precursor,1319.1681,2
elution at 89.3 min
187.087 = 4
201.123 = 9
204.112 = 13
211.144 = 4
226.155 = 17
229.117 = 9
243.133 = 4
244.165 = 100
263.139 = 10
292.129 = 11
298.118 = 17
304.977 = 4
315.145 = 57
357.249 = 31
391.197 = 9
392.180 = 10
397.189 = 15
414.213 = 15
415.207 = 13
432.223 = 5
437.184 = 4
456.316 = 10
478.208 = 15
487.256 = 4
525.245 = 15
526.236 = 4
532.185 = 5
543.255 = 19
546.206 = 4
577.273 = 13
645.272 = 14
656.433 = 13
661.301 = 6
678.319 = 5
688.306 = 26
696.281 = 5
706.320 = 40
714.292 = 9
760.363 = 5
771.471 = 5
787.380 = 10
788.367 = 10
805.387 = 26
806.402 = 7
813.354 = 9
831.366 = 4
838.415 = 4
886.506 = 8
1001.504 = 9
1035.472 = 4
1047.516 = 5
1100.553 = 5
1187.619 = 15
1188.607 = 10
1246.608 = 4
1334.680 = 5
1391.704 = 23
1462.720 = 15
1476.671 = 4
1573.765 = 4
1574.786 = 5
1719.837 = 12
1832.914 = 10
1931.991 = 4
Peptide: EVWQYVLEQAGFSVDDDSLVIPK
How sure: very likely
Modifications: none; Formula: C121H181N27O39; Calculated monoisotopic mass: 2636.3010 Da; Precursor mass error: +7.8 ppm; Share of listed intensity explained: 74%; Cleavages seen: 14 of 22; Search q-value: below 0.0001; Organism: Dreissena polymorpha; Neutral mass: 2636.322 Da
Marked peaks: a2 at 201.123, int IP at 211.144, y2-H2O at 226.155, b2 at 229.117, int LE at 243.133, y2 at 244.165, int YV at 263.139, int QY at 292.129, int WQ at 315.145, y3 at 357.249, int QYV at 391.197, b3-H2O at 397.189, int VWQ at 414.213, y4 at 456.316, int WQY at 478.208, b4-H2O at 525.245, b4 at 543.255, int VWQY at 577.273, y6 at 656.433, a5 at 678.319, b5-H2O at 688.306, b5 at 706.320, b6-H2O at 787.380, b6-NH3 at 788.367, b6 at 805.387, y9 at 1001.504, b8 at 1047.516, y11 at 1187.619, b10 at 1246.608, y12 at 1334.680, y13 at 1391.704, y15-NH3 at 1573.765, y16 at 1719.837, y17 at 1832.914, y18 at 1931.991

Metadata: Sample: Dreissena polymorpha. The protease here was trypsin. Which instrument? Q Exactive HF.